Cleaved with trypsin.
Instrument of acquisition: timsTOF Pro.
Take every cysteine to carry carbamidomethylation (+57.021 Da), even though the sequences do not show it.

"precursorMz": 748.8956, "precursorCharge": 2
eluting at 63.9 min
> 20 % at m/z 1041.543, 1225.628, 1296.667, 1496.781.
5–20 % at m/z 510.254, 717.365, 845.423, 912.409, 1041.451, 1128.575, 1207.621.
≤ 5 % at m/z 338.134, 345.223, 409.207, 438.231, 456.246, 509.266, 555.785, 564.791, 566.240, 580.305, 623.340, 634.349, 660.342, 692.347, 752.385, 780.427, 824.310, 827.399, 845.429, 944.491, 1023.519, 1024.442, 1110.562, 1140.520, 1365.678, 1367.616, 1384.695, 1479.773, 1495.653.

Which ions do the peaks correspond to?
- y3, 345.22
- y5, 660.34
- y6, 717.37
- y7, 845.43
- y8, 944.49
- y9, 1041.54
- y10, 1128.58
- y10++, 564.79
- y11, 1225.63
- y12, 1296.67
- y13++, 692.35
- b5, 456.25
- b8, 780.43
- b10, 1023.52
- y10-H2O, 1110.56
- y10-H2O++, 555.79
- y11-H2O, 1207.62
- y13-H2O, 1365.68
- b5-H2O, 438.23
- b7-H2O, 634.35
- prec, 1496.78
- PSPVQ internal, 509.27

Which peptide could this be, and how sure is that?
LSAPSPVQGWEGIR (near certain, 99%)

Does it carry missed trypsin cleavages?
No site was missed.